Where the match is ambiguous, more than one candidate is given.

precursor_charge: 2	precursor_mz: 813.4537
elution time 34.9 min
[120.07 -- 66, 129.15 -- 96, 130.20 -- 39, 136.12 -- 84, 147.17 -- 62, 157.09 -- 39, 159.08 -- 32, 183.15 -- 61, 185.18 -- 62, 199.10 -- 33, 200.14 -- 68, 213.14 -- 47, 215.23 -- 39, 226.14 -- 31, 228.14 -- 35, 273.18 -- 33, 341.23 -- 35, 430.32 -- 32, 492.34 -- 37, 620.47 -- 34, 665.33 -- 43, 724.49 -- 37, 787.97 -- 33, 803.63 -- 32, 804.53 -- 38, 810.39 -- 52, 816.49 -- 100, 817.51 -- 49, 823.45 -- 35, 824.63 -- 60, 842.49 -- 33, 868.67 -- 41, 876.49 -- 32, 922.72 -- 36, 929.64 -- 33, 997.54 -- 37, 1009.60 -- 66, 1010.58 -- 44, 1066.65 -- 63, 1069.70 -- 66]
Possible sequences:
- LVSFLHLPVQSGSNK (0.99)
PTMs: none
Formula: C74H120N20O21
Monoisotopic mass: 1624.8937 Da
Intensity explained: 36%
Protein: tRNA-2-methylthio-N(6)-dimethylallyladenosine synthase (miaB, P57516)
Observed mass: 1624.893 Da
Order not shown by the fragments: L1-V2, S3-L5, P8-V9, S11-N14
Identified fragments: 120.07 -> immonium F, 129.15 -> y1-H2O, 147.17 -> y1, 185.18 -> a2, 213.14 -> b2, 492.34 -> y5, 620.47 -> y6, 804.53 -> prec-H2O++, 816.49 -> y8, 817.51 -> y8 13C, 929.64 -> y9, 1066.65 -> y10

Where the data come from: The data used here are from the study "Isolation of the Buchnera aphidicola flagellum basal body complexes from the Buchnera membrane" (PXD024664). Sample origin: Buchnera aphidicola str. APS (Acyrthosiphon pisum). Buchnera cells isolated from pea aphids, lysed (lysozyme, EDTA, Triton, DNase), pH 10, 5000g spins, 30,000g pellet in TET buffer; SDS-PAGE bands excised; C18 nanoLC-MS/MS on Orbitrap Fusion, HCD; SEQUEST/Proteome Discoverer. Conditions of this sample: strain: APS (symbiont of Acyrthosiphon pisum); material: Buchnera cells isolated from pea aphids; host: Acyrthosiphon pisum line LSR1, 4th instar. Protein digestion was performed with trypsin. The experiment used Orbitrap Fusion as its mass spectrometer. The fragment scans are low resolution (about ±0.5 m/z).